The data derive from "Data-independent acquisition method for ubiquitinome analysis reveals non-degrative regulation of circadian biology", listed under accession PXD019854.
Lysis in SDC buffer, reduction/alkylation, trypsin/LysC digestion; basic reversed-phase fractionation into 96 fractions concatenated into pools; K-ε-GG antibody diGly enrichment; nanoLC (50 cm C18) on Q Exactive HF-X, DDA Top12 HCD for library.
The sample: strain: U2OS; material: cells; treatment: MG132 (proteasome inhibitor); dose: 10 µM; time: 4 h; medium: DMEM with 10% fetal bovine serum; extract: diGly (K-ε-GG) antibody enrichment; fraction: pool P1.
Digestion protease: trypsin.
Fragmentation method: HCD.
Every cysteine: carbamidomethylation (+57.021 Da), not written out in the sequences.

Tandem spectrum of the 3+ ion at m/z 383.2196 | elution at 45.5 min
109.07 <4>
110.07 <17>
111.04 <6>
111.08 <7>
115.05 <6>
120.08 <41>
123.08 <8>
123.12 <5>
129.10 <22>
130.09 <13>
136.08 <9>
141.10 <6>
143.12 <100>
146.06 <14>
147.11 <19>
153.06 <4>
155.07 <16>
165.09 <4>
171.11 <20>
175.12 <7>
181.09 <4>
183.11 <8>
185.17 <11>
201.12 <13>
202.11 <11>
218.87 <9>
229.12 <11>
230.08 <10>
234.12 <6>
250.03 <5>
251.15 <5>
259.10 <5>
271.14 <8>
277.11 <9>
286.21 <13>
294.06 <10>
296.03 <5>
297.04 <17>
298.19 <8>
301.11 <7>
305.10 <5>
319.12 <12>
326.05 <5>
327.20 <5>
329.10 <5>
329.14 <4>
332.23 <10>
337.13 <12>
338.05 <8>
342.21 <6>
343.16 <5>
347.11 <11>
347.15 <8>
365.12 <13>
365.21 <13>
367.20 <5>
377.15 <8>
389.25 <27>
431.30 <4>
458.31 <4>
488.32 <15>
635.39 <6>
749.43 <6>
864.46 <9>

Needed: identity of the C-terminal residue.
Residue: lysine (K).

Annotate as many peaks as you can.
[(147.11, "y1"), (389.25, "y2"), (488.32, "y3"), (635.39, "y4"), (749.43, "y5"), (864.46, "y6"), (171.11, "b2"), (129.10, "y1-H2O"), (130.09, "y1-NH3"), (143.12, "a2"), (343.16, "int IDN"), (377.15, "int DNF"), (120.08, "immonium F")]

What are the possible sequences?
AVIDNFVK(gg)K [almost certain]

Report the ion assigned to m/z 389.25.
m/z 389.25 is assigned as y2, that is, the last 2 residues (KK), charge 1+.

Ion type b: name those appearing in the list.
b2.

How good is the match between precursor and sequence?
The m/z calculates to 383.2205, so the error is -2.4 ppm.

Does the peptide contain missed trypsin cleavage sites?
None present.